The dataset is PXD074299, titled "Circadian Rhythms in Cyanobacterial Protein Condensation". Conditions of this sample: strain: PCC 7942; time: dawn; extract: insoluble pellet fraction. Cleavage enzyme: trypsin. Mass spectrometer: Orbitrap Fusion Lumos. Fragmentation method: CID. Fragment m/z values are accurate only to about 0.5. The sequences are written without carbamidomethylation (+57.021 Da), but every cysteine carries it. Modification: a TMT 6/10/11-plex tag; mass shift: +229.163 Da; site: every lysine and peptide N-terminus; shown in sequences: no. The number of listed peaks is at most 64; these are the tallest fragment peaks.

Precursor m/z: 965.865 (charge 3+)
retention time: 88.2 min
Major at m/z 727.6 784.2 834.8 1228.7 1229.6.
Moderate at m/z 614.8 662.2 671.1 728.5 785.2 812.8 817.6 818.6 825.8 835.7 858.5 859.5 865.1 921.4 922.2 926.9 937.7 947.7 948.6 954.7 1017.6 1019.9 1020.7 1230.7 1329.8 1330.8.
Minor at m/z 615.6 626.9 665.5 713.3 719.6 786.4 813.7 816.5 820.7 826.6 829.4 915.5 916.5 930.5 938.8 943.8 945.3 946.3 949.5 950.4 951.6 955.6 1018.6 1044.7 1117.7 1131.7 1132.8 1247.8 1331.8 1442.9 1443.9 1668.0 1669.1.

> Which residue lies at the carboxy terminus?
Residue: arginine (R).

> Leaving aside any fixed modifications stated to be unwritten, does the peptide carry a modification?
No, nothing to report.

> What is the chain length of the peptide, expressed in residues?
25 residues in total.

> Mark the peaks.
y12^2+ 614.8
y6 or b10-18^2+ 662.2
y13^2+ 665.5
b10^2+ 671.1
b11^2+ 727.6
b12^2+ 784.2
b13-18^2+ 825.8
b13^2+ 834.8
y8 858.5
y8 iso1 859.5
y18^2+ 921.4
b15^2+ 926.9
b16-18^2+ 946.3
b17^2+ 1019.9
y10 1044.7
b19^2+ 1117.7
y11 1131.7
y12 1228.7
y12 iso1 1229.6
y13 1329.8
y13 iso1 1330.8
y14 1442.9
y14 iso1 1443.9
b13 1668.0
b13 iso1 1669.1

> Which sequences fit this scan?
RVEALEQLTALLTPSGEPVNTSANR (99%)

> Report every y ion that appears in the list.
y8, y10, y11, y12, y13, y14 and y18.